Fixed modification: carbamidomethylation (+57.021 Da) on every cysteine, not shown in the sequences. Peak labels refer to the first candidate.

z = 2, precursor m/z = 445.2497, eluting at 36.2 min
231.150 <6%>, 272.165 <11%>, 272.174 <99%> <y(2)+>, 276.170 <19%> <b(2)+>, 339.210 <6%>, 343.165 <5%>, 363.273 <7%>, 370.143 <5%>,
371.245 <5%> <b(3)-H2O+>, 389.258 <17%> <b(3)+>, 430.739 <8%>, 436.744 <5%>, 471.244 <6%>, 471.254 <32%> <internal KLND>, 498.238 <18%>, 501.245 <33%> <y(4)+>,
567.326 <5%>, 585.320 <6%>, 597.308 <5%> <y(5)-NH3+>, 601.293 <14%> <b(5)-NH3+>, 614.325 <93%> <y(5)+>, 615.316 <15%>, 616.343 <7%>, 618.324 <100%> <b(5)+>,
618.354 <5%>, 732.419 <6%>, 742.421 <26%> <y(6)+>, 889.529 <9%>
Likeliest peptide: FKLNDPR [0.95]
Molecular formula: C40H64N12O11
Intensity explained: 78%
Bond coverage: 4 of 6
Protein: Minor capsid protein (A0A6M4B9U3)
Protein positions: 246-252
Measured neutral mass: 888.485 Da
Order taken from the database: N4-D5, P6-R7

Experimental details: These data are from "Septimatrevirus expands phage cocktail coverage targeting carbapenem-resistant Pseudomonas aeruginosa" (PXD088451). Proteolytic enzyme: trypsin. Instrument = timsTOF HT.